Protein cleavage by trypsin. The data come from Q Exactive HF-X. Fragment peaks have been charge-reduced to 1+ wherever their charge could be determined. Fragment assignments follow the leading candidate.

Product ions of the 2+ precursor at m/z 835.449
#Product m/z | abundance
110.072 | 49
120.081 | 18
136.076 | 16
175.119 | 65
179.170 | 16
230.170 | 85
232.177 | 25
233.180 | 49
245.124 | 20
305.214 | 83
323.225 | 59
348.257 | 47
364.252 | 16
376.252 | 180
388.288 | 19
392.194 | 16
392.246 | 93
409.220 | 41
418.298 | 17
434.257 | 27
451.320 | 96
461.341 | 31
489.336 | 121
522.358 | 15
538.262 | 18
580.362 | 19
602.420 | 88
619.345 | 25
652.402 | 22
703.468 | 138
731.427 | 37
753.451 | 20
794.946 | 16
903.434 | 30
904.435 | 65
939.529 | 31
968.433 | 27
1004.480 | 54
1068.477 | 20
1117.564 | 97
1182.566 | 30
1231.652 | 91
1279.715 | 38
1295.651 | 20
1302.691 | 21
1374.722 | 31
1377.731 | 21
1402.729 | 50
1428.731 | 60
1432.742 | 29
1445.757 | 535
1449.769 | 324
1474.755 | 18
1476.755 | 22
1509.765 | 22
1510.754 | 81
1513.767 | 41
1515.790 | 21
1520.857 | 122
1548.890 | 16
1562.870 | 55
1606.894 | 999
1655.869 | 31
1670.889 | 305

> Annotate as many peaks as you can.
- 175.12: y1 +R
- 409.22: y3 +FS
- 538.26: y4 +E
- 1068.48: y9
- 376.25: b1 +(+304.21)-A
- 489.34: b2 +I
- 602.42: b3 +L
- 703.47: b4 +T
- 245.12: y2-NH3
- 392.19: y3-NH3
- 903.43: y8-CH4SO
- 1004.48: y9-CH4SO
- 1117.56: y10-CH4SO
- 348.26: a1
- 461.34: a2
- 120.08: immonium F
- 305.21: whole tag

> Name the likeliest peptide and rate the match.
1. (+304.21)-AILTPNAM(+15.99)EFSR: 99%

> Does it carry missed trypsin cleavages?
None.

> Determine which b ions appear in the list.
b1, b2, b3 and b4.